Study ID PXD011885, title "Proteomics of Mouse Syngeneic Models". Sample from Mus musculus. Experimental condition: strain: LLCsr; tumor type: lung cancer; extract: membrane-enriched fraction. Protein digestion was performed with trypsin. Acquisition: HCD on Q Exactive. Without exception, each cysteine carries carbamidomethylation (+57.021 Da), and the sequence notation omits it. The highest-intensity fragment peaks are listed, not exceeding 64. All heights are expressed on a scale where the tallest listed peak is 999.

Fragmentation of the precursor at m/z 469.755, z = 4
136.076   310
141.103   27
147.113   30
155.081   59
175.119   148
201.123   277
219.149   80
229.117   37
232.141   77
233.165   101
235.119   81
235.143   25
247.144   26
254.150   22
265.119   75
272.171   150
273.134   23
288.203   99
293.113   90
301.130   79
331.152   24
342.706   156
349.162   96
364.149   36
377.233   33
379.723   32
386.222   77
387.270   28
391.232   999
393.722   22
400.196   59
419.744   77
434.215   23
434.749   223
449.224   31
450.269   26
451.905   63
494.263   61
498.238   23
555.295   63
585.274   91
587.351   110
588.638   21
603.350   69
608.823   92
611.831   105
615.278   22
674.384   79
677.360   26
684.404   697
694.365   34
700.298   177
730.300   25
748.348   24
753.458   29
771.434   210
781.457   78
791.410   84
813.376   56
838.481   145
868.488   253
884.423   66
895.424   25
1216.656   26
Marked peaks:
ion	m/z
y1 +R	175.119
y2 +L	288.203
y3 +V	387.270
y5 +SE	603.350
y6 +A	674.384
y7 +P	771.434
y7++	386.222
y8 +P	868.488
y8++	434.749
y11 +PNH	1216.656
y11++	608.823
y12++ +H	677.360
y12+++	451.905
a2	233.165
int(HPN)	349.162
int(VYH)	400.196
Y immonium	136.076
Top hit: LFVYHPNHPPASEVLR
Estimated confidence: very high
Also possible: -
Mods: none; Formula: C88H130N24O22; Calculated monoisotopic mass: 1874.9792 Da; Bonds covered: 9 of 15; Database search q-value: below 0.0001; Protein: Serum paraoxonase/arylesterase 2 (Pon2, Q62086); Protein positions: 290-305; Measured neutral mass: 1874.991 Da; Order not shown by the fragments: L1-Y4, P6-H8, S12-E13